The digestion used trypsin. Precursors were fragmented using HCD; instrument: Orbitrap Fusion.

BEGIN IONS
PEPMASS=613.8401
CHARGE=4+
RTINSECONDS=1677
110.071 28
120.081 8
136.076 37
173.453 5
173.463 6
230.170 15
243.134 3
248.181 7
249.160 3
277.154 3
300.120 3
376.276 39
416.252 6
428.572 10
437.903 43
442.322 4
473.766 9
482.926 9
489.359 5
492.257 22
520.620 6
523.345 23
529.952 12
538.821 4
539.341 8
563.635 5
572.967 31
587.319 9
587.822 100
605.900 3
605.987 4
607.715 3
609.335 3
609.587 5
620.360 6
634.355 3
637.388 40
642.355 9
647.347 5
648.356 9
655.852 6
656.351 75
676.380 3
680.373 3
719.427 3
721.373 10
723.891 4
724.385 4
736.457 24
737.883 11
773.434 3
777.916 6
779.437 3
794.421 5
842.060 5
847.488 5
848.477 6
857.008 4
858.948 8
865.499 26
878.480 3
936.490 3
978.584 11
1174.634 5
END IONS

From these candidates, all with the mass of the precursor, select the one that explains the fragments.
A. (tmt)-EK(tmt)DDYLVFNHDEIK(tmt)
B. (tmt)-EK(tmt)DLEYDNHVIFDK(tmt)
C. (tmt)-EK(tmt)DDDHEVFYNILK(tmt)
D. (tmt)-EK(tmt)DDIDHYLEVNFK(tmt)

(tmt)-EK(tmt)DDIDHYLEVNFK(tmt) (D). Number of matched b and y ions: 4 for A, 2 for B, 4 for C and 19 for D.

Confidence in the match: firm, 99%
Fragment ions: 376.276: y1, 523.345: y2, 637.388: y3, 736.457: y4, 865.499: y5, 978.584: y6, 416.252: b3++, 473.766: b4++, 1174.634: b6, 587.822: b6++, 656.351: b7++, 437.903: b7+++, 737.883: b8++, 492.257: b8+++, 794.421: b9++, 529.952: b9+++, 858.948: b10++, 572.967: b10+++, 605.987: b11+++, 620.360: y3-NH3, 719.427: y4-NH3, 847.488: y5-H2O, 848.477: y5-NH3, 647.347: b7-H2O++, 609.335: parent-H2O++++, 609.587: parent-NH3++++, 243.134: internal LE, 249.160: internal YL-CO, 277.154: internal YL, 110.071: immonium H, 120.081: immonium F, 136.076: immonium Y, 230.170: whole tag